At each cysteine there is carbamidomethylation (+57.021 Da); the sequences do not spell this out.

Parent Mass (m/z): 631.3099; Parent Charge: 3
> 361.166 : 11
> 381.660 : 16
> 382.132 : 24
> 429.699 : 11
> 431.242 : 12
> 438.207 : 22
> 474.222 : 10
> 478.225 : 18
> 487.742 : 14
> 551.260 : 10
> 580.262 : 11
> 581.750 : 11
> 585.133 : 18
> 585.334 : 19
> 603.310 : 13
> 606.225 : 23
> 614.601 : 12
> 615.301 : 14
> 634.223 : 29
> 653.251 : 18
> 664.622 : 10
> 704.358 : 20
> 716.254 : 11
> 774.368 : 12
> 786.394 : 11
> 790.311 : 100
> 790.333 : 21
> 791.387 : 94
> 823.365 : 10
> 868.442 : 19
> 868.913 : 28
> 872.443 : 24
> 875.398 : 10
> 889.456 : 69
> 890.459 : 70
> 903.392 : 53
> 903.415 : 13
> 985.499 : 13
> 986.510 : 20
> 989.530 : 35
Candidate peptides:
1. GVDEHDHLVVSTELEGR (prob. 0.90)
Modifications: none; Chemical formula: C79H126N24O30; Calculated mass: 1890.9072 Da; Mass error: +0.4 ppm; Explained intensity: 47%; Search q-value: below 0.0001; Precursor neutral mass: 1890.908 Da
What each peak is:
> 361.166 : 11 = unknown
> 381.660 : 16 = unknown
> 382.132 : 24 = unknown
> 429.699 : 11 = unknown
> 431.242 : 12 = unknown
> 438.207 : 22 = unknown
> 474.222 : 10 = unknown
> 478.225 : 18 = unknown
> 487.742 : 14 = unknown
> 551.260 : 10 = unknown
> 580.262 : 11 = unknown
> 581.750 : 11 = unknown
> 585.133 : 18 = unknown
> 585.334 : 19 = unknown
> 603.310 : 13 = y5+
> 606.225 : 23 = unknown
> 614.601 : 12 = unknown
> 615.301 : 14 = unknown
> 634.223 : 29 = unknown
> 653.251 : 18 = b6+
> 664.622 : 10 = unknown
> 704.358 : 20 = y6+
> 716.254 : 11 = unknown
> 774.368 : 12 = y7-NH3+
> 786.394 : 11 = unknown
> 790.311 : 100 = b7+
> 790.333 : 21 = unknown
> 791.387 : 94 = y7+
> 823.365 : 10 = unknown
> 868.442 : 19 = unknown
> 868.913 : 28 = unknown
> 872.443 : 24 = y8-H2O+
> 875.398 : 10 = a8+
> 889.456 : 69 = unknown
> 890.459 : 70 = y8+
> 903.392 : 53 = b8+
> 903.415 : 13 = unknown
> 985.499 : 13 = unknown
> 986.510 : 20 = unknown
> 989.530 : 35 = y9+

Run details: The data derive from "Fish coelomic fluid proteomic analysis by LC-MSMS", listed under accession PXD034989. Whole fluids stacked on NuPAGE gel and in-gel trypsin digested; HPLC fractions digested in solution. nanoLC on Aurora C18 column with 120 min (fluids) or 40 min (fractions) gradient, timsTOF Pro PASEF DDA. The digest was prepared with trypsin. The spectra were recorded on timsTOF Pro.